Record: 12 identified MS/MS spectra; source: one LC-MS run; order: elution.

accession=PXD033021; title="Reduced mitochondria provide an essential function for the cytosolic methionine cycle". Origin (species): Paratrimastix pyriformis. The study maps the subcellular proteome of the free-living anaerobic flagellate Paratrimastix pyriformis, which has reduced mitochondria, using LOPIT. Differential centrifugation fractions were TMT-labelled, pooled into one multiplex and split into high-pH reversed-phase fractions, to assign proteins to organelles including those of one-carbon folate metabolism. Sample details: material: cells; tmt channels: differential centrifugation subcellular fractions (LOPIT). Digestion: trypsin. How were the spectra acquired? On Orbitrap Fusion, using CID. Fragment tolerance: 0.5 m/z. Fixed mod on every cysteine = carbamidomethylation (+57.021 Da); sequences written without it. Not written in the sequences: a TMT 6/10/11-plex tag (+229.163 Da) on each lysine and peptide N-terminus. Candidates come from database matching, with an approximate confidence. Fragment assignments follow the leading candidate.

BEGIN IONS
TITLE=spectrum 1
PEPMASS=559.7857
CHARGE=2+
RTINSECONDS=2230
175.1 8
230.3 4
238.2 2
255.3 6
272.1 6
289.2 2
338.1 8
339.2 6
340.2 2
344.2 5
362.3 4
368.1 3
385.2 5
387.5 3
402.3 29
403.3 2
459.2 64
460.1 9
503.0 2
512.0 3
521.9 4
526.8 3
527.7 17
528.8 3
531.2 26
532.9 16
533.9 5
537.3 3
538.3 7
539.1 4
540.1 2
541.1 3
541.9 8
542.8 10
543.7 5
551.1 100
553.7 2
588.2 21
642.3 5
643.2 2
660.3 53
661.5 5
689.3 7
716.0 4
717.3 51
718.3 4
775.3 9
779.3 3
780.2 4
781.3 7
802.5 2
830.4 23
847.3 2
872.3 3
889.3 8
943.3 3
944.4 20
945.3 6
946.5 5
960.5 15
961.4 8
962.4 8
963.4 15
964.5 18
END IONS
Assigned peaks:
  175.1 y1
  272.1 y2-NH3
  289.2 y2
  344.2 b1
  385.2 y3-NH3
  402.3 y3
  403.3 y3 M+1
  459.2 b2
  460.1 b2 M+1
  531.2 y4
  551.1 precursor-H2O(2+)
  588.2 b3
  642.3 y5-H2O
  660.3 y5
  661.5 y5 M+1
  689.3 a4
  717.3 b4
  718.3 b4 M+1
  775.3 y6
  830.4 b5
  944.4 b6
  945.3 b6 M+1
Candidate: NDEELNR, 99%
Error: +0.2 ppm; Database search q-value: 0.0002

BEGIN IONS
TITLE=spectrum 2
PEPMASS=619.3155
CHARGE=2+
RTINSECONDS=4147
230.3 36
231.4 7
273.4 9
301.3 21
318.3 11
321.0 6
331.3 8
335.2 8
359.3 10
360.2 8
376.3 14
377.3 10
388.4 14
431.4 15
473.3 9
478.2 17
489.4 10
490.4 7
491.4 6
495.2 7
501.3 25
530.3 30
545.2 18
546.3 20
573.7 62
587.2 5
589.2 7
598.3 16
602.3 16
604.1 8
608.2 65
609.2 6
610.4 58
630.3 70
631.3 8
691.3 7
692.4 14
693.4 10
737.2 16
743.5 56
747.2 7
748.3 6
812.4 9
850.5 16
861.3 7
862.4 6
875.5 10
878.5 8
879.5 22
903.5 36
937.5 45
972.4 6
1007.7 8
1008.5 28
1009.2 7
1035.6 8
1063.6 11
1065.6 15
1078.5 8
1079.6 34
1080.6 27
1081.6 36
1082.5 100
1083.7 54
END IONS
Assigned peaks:
  273.4 a1
  301.3 b1
  335.2 y2
  388.4 b2
  473.3 a3
  478.2 y3-NH3
  495.2 y3
  501.3 b3
  608.2 y4
  609.2 y4 M+1
  610.4 precursor-H2O(2+)
  630.3 b4
  631.3 b4 M+1
  737.2 y5
  743.5 b5
  850.5 y6
  875.5 a6
  903.5 b6
  937.5 y7
  1063.6 b7
Candidate: ASLELCCR, 99%
Error: +0.5 ppm; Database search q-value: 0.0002

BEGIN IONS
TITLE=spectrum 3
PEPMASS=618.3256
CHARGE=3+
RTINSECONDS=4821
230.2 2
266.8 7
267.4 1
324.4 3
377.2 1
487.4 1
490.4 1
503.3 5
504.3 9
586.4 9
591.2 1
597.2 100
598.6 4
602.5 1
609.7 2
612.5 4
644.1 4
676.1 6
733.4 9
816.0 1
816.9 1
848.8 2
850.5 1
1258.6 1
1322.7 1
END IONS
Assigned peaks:
  266.8 y2(2+)
  324.4 y3(2+)
  503.3 b3
  612.5 precursor-H2O(3+)
  676.1 y9(2+)
  733.4 y10(2+)
Candidate: TGDVGM(ox)WVDDKR, 90%
Error: -0.3 ppm; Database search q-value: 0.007

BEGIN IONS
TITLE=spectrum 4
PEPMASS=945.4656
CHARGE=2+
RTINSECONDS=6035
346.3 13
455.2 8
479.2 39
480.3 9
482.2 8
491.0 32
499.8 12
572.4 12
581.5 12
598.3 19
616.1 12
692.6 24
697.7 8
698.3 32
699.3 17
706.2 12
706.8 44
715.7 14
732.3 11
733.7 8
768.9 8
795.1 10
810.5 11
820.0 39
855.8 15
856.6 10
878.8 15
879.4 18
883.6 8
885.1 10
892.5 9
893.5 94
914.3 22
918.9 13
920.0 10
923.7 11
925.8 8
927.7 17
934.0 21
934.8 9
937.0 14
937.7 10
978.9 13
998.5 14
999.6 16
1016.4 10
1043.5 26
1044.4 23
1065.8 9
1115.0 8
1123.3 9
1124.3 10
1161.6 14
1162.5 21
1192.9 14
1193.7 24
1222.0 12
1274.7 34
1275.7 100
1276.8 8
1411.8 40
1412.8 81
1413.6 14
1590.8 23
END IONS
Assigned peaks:
  479.2 y4
  480.3 y4 M+1
  482.2 y8(2+)
  598.3 y5-H2O
  698.3 b5
  699.3 b5 M+1
  706.8 b12(2+)
  892.5 y7
  998.5 b9
  1161.6 b10
  1274.7 b11
  1411.8 b12
Candidate: APANDGATAYLHPEFS, 90%
Error: +0.4 ppm; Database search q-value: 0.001

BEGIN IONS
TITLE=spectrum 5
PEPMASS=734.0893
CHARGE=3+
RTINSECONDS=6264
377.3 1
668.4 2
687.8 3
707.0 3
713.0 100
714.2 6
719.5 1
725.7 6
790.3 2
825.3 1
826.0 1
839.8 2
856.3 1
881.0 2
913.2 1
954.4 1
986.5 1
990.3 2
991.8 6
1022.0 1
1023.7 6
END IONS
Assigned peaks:
  725.7 b9(2+)
  790.3 b10(2+)
Candidate: FLSGETLKDEVM(ox)K, 90%
Error: +1.4 ppm; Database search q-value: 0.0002

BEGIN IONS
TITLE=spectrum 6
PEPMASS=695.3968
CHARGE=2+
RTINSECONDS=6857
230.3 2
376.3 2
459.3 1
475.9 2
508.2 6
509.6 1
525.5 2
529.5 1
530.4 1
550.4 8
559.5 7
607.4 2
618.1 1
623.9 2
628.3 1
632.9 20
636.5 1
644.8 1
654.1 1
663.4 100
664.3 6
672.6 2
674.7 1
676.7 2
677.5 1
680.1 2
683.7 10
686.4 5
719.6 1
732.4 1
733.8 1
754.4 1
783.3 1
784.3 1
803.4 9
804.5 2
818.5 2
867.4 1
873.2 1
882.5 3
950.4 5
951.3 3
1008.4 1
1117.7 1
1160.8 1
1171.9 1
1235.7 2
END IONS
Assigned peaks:
  376.3 y1
  508.2 b2
  607.4 b3
  686.4 precursor-H2O(2+)
  882.5 y5
Candidate: YDVFLM(ox)K, 90%
Error: +0.8 ppm; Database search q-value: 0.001

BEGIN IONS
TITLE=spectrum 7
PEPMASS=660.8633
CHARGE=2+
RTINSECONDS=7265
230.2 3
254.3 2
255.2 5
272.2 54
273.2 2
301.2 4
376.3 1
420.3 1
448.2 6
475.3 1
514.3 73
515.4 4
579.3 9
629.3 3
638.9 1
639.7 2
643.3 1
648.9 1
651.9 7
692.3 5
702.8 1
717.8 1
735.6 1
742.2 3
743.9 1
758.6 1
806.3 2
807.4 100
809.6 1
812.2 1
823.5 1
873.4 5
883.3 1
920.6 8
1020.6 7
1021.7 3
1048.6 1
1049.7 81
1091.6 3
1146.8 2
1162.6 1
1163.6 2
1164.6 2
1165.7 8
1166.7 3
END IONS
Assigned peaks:
  255.2 y2-NH3
  272.2 y2
  301.2 b1
  448.2 b2
  514.3 y4
  515.4 y4 M+1
  579.3 b3
  629.3 y5
  651.9 precursor-H2O(2+)
  692.3 b4
  807.4 b5
  873.4 y7
  920.6 b6
  1020.6 y8
  1021.7 y8 M+1
Candidate: AFMIDLEPR, 99%
Error: +0.8 ppm; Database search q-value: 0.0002

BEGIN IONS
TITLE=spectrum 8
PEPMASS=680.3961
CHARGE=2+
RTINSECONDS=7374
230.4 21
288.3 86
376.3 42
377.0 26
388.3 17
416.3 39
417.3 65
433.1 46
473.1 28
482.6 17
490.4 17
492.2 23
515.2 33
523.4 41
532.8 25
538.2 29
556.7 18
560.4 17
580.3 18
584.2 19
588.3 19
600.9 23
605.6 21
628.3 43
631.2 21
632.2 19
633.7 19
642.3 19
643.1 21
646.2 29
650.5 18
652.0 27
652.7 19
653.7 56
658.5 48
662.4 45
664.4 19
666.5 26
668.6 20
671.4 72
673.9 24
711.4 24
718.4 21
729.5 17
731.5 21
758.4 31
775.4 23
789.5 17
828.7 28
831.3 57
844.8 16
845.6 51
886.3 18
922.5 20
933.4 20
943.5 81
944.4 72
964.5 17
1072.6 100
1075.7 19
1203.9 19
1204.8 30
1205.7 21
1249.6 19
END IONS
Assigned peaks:
  288.3 y2
  388.3 a1
  416.3 b1
  417.3 y3
  515.2 b2
  628.3 b3
  631.2 y5
  671.4 precursor-H2O(2+)
  711.4 b4-H2O
  729.5 b4
  828.7 b5
  845.6 y7
  943.5 b6
  1072.6 b7
Candidate: WVLTVDEIR, 99%
Error: +1.1 ppm; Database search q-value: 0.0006

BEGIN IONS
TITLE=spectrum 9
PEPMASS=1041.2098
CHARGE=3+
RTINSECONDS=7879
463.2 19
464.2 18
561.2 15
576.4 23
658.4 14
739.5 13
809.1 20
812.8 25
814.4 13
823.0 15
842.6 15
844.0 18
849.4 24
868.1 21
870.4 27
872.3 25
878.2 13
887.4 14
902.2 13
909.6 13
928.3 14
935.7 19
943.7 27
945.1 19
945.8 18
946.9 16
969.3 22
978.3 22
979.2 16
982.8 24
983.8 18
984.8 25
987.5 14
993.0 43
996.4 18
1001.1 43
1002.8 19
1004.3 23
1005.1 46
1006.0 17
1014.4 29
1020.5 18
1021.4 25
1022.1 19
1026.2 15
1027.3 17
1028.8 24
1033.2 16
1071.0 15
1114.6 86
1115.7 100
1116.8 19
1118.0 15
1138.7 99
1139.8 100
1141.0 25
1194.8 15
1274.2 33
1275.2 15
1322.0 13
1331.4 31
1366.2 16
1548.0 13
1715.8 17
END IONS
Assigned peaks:
  463.2 y2
  561.2 b3
  576.4 y3
  658.4 b4
  739.5 y4
  982.8 y6
  983.8 y6 M+1
  993.0 b17(2+)
  1021.4 b18(2+)
  1071.0 b19(2+)
  1114.6 b8
  1138.7 y8
Candidate: TTEPVEDIPCGNTAGLVGVDQYISK, 90%
Error: +0.7 ppm; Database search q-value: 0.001

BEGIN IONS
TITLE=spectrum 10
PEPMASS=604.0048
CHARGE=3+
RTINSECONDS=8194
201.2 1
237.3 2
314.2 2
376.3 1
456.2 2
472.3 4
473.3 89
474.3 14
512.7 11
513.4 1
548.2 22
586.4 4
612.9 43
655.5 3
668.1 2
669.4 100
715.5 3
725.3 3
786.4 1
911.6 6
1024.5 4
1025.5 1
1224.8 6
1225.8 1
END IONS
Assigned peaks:
  376.3 y1
  473.3 y2
  474.3 y2 M+1
  512.7 b6(2+)
  548.2 b7(2+)
  586.4 y3
  612.9 b8(2+)
  669.4 b9(2+)
  715.5 y4
  725.3 b4
  786.4 y5
  911.6 b5
  1024.5 b6
  1025.5 b6 M+1
  1224.8 b8
  1225.8 b8 M+1
Candidate: NMSYWLAEIPK, 99%
Error: +1.4 ppm; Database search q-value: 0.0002

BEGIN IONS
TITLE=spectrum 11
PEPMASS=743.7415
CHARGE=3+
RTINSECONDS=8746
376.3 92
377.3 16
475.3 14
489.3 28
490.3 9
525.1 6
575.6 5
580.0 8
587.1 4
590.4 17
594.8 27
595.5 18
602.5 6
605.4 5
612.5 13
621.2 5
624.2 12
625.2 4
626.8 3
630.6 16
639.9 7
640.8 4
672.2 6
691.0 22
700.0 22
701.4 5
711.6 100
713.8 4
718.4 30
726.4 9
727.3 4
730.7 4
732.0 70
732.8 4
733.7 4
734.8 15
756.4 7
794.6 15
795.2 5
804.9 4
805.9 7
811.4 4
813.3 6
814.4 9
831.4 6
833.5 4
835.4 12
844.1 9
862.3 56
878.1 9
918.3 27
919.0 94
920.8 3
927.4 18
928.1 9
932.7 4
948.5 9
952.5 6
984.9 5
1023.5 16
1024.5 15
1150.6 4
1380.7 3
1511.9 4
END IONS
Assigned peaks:
  376.3 y1
  377.3 y1 M+1
  475.3 y2
  590.4 y3
  672.2 b4
  691.0 b10-H2O(2+)
  700.0 b10(2+)
  701.4 y4-NH3
  718.4 y4
  756.4 b11(2+)
  811.4 b12-H2O(2+)
  814.4 y5-NH3
  831.4 y5
  835.4 b5
  878.1 b13(2+)
  927.4 b14(2+)
  948.5 b6
  1150.6 b8
  1380.7 b10-H2O
Candidate: VDDLYIDSFTIQDVK, 99%
Error: +2.0 ppm; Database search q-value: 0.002

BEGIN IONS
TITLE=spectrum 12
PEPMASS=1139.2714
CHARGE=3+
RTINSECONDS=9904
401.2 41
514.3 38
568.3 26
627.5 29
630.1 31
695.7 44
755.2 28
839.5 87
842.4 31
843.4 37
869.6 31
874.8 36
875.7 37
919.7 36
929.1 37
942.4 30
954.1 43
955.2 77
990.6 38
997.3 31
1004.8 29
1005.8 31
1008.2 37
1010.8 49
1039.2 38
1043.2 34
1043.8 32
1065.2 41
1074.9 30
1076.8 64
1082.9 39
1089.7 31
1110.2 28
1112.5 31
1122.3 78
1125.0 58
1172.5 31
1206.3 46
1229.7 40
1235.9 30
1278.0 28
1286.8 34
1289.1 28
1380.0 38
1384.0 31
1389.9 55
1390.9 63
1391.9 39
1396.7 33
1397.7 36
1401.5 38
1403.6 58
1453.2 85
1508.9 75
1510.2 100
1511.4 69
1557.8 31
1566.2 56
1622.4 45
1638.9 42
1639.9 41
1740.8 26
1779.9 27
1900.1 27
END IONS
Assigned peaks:
  401.2 y3
  514.3 y4
  627.5 y5
  695.7 y12(2+)
  839.5 b6 or y14(2+)
  842.4 y7
  954.1 y16(2+)
  1004.8 b16-H2O(2+)
  1010.8 y17(2+)
  1125.0 y19(2+)
  1289.1 y22(2+)
  1389.9 y12
  1396.7 b11
  1397.7 b11 M+1
Candidate: NVGPEISQNDLLQTCQPFGM(ox)VSQLILLR, 90%
Error: +2.4 ppm; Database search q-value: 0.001